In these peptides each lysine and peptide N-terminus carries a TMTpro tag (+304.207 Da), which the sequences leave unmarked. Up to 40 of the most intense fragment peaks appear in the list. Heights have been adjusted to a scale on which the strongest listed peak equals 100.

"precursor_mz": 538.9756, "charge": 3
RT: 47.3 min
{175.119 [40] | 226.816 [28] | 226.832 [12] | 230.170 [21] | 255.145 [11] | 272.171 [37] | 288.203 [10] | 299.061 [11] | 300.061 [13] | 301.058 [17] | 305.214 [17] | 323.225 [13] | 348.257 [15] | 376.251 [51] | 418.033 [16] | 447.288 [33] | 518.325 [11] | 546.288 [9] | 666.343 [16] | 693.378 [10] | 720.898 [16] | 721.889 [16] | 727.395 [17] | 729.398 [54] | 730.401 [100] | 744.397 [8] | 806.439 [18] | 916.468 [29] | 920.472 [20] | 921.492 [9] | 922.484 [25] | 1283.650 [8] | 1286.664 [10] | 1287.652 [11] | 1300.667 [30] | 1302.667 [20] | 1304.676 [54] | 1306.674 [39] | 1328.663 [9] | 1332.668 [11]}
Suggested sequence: MTELKNDR [probable]
Modified residues: only the fixed ones
Elemental formula: C56[13C]14H121N15[15N]4O21S
Cleavages seen: 2 of 7
Precursor neutral mass: 1613.905 Da
Annotated peaks:
{175.119 [40] "y1" | 226.816 [28] "none" | 226.832 [12] "none" | 230.170 [21] "none" | 255.145 [11] "none" | 272.171 [37] "none" | 288.203 [10] "none" | 299.061 [11] "none" | 300.061 [13] "none" | 301.058 [17] "none" | 305.214 [17] "cleaved tag" | 323.225 [13] "none" | 348.257 [15] "none" | 376.251 [51] "none" | 418.033 [16] "none" | 447.288 [33] "none" | 518.325 [11] "none" | 546.288 [9] "none" | 666.343 [16] "b3" | 693.378 [10] "none" | 720.898 [16] "b7++" | 721.889 [16] "none" | 727.395 [17] "none" | 729.398 [54] "none" | 730.401 [100] "none" | 744.397 [8] "none" | 806.439 [18] "none" | 916.468 [29] "none" | 920.472 [20] "none" | 921.492 [9] "none" | 922.484 [25] "none" | 1283.650 [8] "none" | 1286.664 [10] "none" | 1287.652 [11] "none" | 1300.667 [30] "none" | 1302.667 [20] "none" | 1304.676 [54] "none" | 1306.674 [39] "none" | 1328.663 [9] "none" | 1332.668 [11] "none"}

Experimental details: The enzyme used for digestion was trypsin. Data acquired on Orbitrap Fusion Lumos.